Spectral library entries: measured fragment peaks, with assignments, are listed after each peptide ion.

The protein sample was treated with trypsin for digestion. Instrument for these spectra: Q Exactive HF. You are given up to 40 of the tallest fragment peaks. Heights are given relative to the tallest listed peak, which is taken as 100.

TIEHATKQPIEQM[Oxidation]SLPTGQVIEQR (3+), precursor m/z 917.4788
<mz>258.108</mz><i>3</i> int EQ|<mz>303.177</mz><i>7</i> y2|<mz>432.221</mz><i>4</i> y3|<mz>481.239</mz><i>5</i> b4
<mz>514.280</mz><i>16</i> y9 2+|<mz>545.306</mz><i>7</i> y4|<mz>552.278</mz><i>7</i> b5|<mz>571.314</mz><i>3</i>
<mz>653.333</mz><i>5</i> b6|<mz>702.308</mz><i>3</i> int PIEQM[Oxidation]S|<mz>703.401</mz><i>6</i>|<mz>771.402</mz><i>3</i>
<mz>772.429</mz><i>3</i> y6|<mz>781.411</mz><i>5</i> b7|<mz>796.895</mz><i>3</i> b14-H2O 2+|<mz>797.390</mz><i>7</i> b14-NH3 2+
<mz>805.894</mz><i>7</i> b14 2+|<mz>806.910</mz><i>4</i>|<mz>829.457</mz><i>7</i> y7|<mz>840.440</mz><i>3</i>
<mz>853.449</mz><i>4</i>|<mz>853.935</mz><i>4</i> b15-NH3 2+|<mz>860.955</mz><i>3</i>|<mz>862.435</mz><i>7</i> b15 2+
<mz>891.461</mz><i>8</i> b8-H2O|<mz>896.473</mz><i>3</i>|<mz>897.438</mz><i>14</i>|<mz>909.485</mz><i>9</i> b8
<mz>910.474</mz><i>5</i>|<mz>911.491</mz><i>4</i>|<mz>930.501</mz><i>6</i> y8|<mz>1009.548</mz><i>3</i> y9-H2O
<mz>1010.546</mz><i>5</i>|<mz>1027.551</mz><i>100</i> y9|<mz>1119.609</mz><i>3</i> b10|<mz>1140.641</mz><i>5</i> y10
<mz>1227.667</mz><i>13</i> y11|<mz>1248.660</mz><i>5</i> b11|<mz>1374.720</mz><i>3</i> y12|<mz>2040.114</mz><i>3</i>
Confidence: confident

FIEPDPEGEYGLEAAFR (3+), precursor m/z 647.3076
<mz>136.076</mz><i>62</i> imm(Y)|<mz>143.118</mz><i>10</i>|<mz>159.076</mz><i>9</i> int EG-CO|<mz>175.119</mz><i>24</i> y1
<mz>187.071</mz><i>12</i> int EG|<mz>199.107</mz><i>8</i> int EP-CO|<mz>213.087</mz><i>10</i> int PD|<mz>227.102</mz><i>17</i> int EP
<mz>233.165</mz><i>44</i> a2|<mz>242.149</mz><i>21</i>|<mz>261.160</mz><i>22</i> b2|<mz>284.124</mz><i>9</i> int PEG
<mz>322.187</mz><i>13</i> y2|<mz>390.203</mz><i>13</i> b3|<mz>393.223</mz><i>24</i> y3|<mz>413.167</mz><i>13</i> int PEGE
<mz>439.182</mz><i>13</i> int EPDP|<mz>464.262</mz><i>57</i> y4|<mz>589.301</mz><i>10</i>|<mz>593.304</mz><i>84</i> y5
<mz>602.277</mz><i>8</i> b5|<mz>625.252</mz><i>15</i>|<mz>628.315</mz><i>18</i>|<mz>702.384</mz><i>10</i>
<mz>706.393</mz><i>27</i> y6|<mz>707.385</mz><i>8</i>|<mz>741.402</mz><i>19</i>|<mz>763.409</mz><i>100</i> y7
<mz>809.375</mz><i>7</i>|<mz>818.429</mz><i>15</i>|<mz>831.440</mz><i>10</i>|<mz>856.391</mz><i>7</i>
<mz>885.389</mz><i>8</i> b8|<mz>888.473</mz><i>19</i>|<mz>926.473</mz><i>40</i> y8|<mz>1014.445</mz><i>21</i> b9
<mz>1051.532</mz><i>38</i>|<mz>1082.555</mz><i>8</i>|<mz>1112.530</mz><i>19</i> y10|<mz>1234.527</mz><i>13</i> b11
Confidence: confident

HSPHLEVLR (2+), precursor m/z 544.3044
<mz>84.081</mz><i>7</i>|<mz>86.097</mz><i>11</i> imm(L/I)|<mz>110.072</mz><i>76</i> imm(H)|<mz>129.102</mz><i>20</i>
<mz>138.067</mz><i>3</i>|<mz>147.113</mz><i>4</i>|<mz>152.082</mz><i>6</i>|<mz>157.134</mz><i>7</i>
<mz>166.061</mz><i>3</i>|<mz>175.119</mz><i>15</i> y1|<mz>179.093</mz><i>8</i>|<mz>180.076</mz><i>10</i>
<mz>195.089</mz><i>6</i>|<mz>197.103</mz><i>19</i> a2|<mz>207.087</mz><i>4</i> b2-H2O|<mz>208.071</mz><i>3</i>
<mz>225.098</mz><i>100</i> b2|<mz>235.119</mz><i>8</i> int PH|<mz>304.140</mz><i>4</i> b3-H2O|<mz>383.732</mz><i>32</i> y6 2+
<mz>387.272</mz><i>8</i> y3|<mz>388.725</mz><i>3</i>|<mz>432.258</mz><i>19</i> y7 2+|<mz>450.786</mz><i>4</i>
<mz>451.286</mz><i>9</i>|<mz>475.773</mz><i>6</i> y8 2+|<mz>480.767</mz><i>5</i>|<mz>516.313</mz><i>9</i> y4
<mz>535.299</mz><i>82</i> prec-H2O 2+|<mz>629.397</mz><i>17</i> y5|<mz>658.440</mz><i>5</i>|<mz>766.457</mz><i>11</i> y6
<mz>772.466</mz><i>4</i>|<mz>773.472</mz><i>7</i>|<mz>774.465</mz><i>3</i>|<mz>846.477</mz><i>4</i> y7-NH3
<mz>863.511</mz><i>97</i> y7|<mz>901.556</mz><i>5</i>|<mz>950.542</mz><i>12</i> y8|<mz>960.529</mz><i>12</i>
Confidence: confident

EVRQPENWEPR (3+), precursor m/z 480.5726
<mz>129.102</mz><i>28</i>|<mz>130.065</mz><i>20</i>|<mz>159.091</mz><i>21</i> imm(W)|<mz>173.129</mz><i>6</i>
<mz>175.119</mz><i>26</i> y1|<mz>183.113</mz><i>16</i>|<mz>185.165</mz><i>7</i>|<mz>199.108</mz><i>7</i> int PE-CO
<mz>201.124</mz><i>20</i> a2|<mz>227.103</mz><i>11</i> int PE|<mz>234.140</mz><i>9</i>|<mz>248.137</mz><i>7</i> b4-H2O 2+
<mz>255.146</mz><i>14</i> y2-NH3|<mz>272.172</mz><i>100</i> y2|<mz>274.152</mz><i>16</i>|<mz>285.637</mz><i>6</i> y4-NH3 2+
<mz>367.212</mz><i>13</i> b3-H2O|<mz>383.204</mz><i>6</i> y3-H2O|<mz>384.237</mz><i>6</i> int VRQ|<mz>401.215</mz><i>20</i> y3
<mz>462.889</mz><i>12</i>|<mz>467.273</mz><i>11</i>|<mz>468.895</mz><i>11</i>|<mz>495.267</mz><i>95</i> b4-H2O
<mz>513.278</mz><i>17</i> b4|<mz>587.294</mz><i>33</i> y4|<mz>599.354</mz><i>14</i>|<mz>600.356</mz><i>21</i>
<mz>606.296</mz><i>15</i> y9 2+|<mz>684.313</mz><i>14</i> y5-NH3|<mz>699.421</mz><i>10</i>|<mz>701.336</mz><i>63</i> y5
<mz>717.394</mz><i>7</i>|<mz>721.365</mz><i>14</i> b6-H2O|<mz>739.380</mz><i>13</i> b6|<mz>746.403</mz><i>9</i>
<mz>813.357</mz><i>7</i> y6-NH3|<mz>830.486</mz><i>14</i>|<mz>835.404</mz><i>12</i> b7-H2O|<mz>853.418</mz><i>8</i> b7
Confidence: confident

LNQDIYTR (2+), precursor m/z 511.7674
<mz>72.081</mz><i>15</i>|<mz>84.045</mz><i>8</i> imm(Q-NH3)|<mz>84.081</mz><i>13</i>|<mz>86.097</mz><i>100</i> imm(L/I)
<mz>101.071</mz><i>11</i> imm(Q)|<mz>110.072</mz><i>8</i>|<mz>120.081</mz><i>11</i>|<mz>129.102</mz><i>54</i>
<mz>136.076</mz><i>10</i> imm(Y)|<mz>147.113</mz><i>6</i>|<mz>157.134</mz><i>8</i>|<mz>158.093</mz><i>5</i> y1-NH3
<mz>175.119</mz><i>34</i> y1|<mz>183.113</mz><i>14</i>|<mz>186.123</mz><i>8</i>|<mz>200.139</mz><i>16</i> a2
<mz>201.123</mz><i>8</i>|<mz>211.107</mz><i>14</i> b2-NH3|<mz>219.115</mz><i>5</i>|<mz>228.134</mz><i>20</i> b2
<mz>243.109</mz><i>6</i> int NQ|<mz>276.167</mz><i>16</i> y2|<mz>389.198</mz><i>9</i> y6-H2O 2+|<mz>437.167</mz><i>11</i>
<mz>437.706</mz><i>7</i>|<mz>438.202</mz><i>7</i>|<mz>439.230</mz><i>40</i> y3|<mz>454.195</mz><i>7</i> b4-NH3
<mz>494.233</mz><i>6</i>|<mz>502.274</mz><i>16</i>|<mz>552.316</mz><i>30</i> y4|<mz>625.276</mz><i>7</i>
<mz>667.340</mz><i>32</i> y5|<mz>711.348</mz><i>7</i>|<mz>740.305</mz><i>9</i>|<mz>778.386</mz><i>6</i>
<mz>795.397</mz><i>28</i> y6|<mz>824.432</mz><i>7</i>|<mz>839.371</mz><i>13</i>|<mz>909.442</mz><i>11</i> y7
Confidence: confident

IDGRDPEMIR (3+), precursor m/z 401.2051
<mz>84.081</mz><i>7</i>|<mz>86.097</mz><i>100</i> imm(L/I)|<mz>120.081</mz><i>6</i>|<mz>129.102</mz><i>7</i>
<mz>147.113</mz><i>4</i>|<mz>155.081</mz><i>7</i>|<mz>157.097</mz><i>6</i>|<mz>159.113</mz><i>8</i>
<mz>173.092</mz><i>6</i>|<mz>175.119</mz><i>30</i> y1|<mz>183.077</mz><i>5</i>|<mz>185.092</mz><i>5</i>
<mz>185.165</mz><i>7</i>|<mz>201.087</mz><i>4</i>|<mz>201.123</mz><i>5</i> a2|<mz>254.150</mz><i>4</i>
<mz>329.156</mz><i>10</i> int DGR|<mz>346.210</mz><i>4</i>|<mz>371.240</mz><i>20</i>|<mz>385.216</mz><i>4</i>
<mz>394.735</mz><i>45</i>|<mz>404.263</mz><i>5</i>|<mz>419.244</mz><i>10</i> y3|<mz>444.182</mz><i>18</i> int DGRD
<mz>451.279</mz><i>7</i>|<mz>486.267</mz><i>7</i>|<mz>487.248</mz><i>51</i> y8 2+|<mz>503.334</mz><i>5</i>
<mz>536.254</mz><i>5</i>|<mz>544.762</mz><i>79</i> y9 2+|<mz>588.304</mz><i>4</i>|<mz>604.378</mz><i>13</i>
<mz>615.381</mz><i>8</i>|<mz>645.335</mz><i>31</i> y5|<mz>670.280</mz><i>6</i>|<mz>672.374</mz><i>4</i>
<mz>691.409</mz><i>21</i>|<mz>702.415</mz><i>19</i>|<mz>779.404</mz><i>5</i>|<mz>788.465</mz><i>9</i>
Confidence: confident